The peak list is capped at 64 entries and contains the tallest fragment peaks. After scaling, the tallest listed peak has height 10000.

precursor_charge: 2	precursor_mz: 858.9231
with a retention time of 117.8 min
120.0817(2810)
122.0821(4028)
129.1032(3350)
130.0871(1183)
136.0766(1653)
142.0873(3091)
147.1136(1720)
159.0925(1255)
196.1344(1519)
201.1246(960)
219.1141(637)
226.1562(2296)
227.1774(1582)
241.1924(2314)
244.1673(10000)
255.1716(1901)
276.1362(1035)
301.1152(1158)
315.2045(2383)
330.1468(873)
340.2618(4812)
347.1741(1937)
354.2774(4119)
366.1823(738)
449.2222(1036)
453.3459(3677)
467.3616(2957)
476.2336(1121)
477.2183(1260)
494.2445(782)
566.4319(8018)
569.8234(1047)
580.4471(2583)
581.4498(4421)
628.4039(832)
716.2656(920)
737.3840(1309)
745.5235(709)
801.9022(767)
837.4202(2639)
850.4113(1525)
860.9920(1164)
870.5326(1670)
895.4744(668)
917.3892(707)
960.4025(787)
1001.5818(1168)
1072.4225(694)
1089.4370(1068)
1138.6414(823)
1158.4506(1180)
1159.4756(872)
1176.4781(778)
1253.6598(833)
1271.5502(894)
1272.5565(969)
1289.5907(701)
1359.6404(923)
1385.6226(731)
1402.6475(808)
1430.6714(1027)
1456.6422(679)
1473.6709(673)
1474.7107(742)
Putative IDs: {"[Carbamyl]-AEGYDHMLESLLAPK": "80%"}
Neutral mass: 1715.832 Da
Matched peaks:
129.1032 y1-H2O
130.0871 y1-NH3
136.0766 immonium Y
147.1136 y1
226.1562 y2-H2O
244.1673 y2
301.1152 b3
315.2045 y3
569.8234 y10++
628.4039 y6
716.2656 b6
737.3840 y13++
801.9022 y14++
850.4113 precursor-NH3++
870.5326 y8
960.4025 b8
1001.5818 y9
1089.4370 b9
1138.6414 y10
1158.4506 b10-H2O
1176.4781 b10
1253.6598 y11
1271.5502 b11-H2O
1272.5565 b11-H2O isotope
1402.6475 b12
1473.6709 b13

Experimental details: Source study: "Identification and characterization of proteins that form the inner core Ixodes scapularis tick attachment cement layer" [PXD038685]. The study covers Ixodes scapularis and Oryctolagus cuniculus. Conditions of this sample: extract: urea protein extract, trypsin digest. For digestion, trypsin was used. Measurements were performed with Q Exactive HF as the instrument.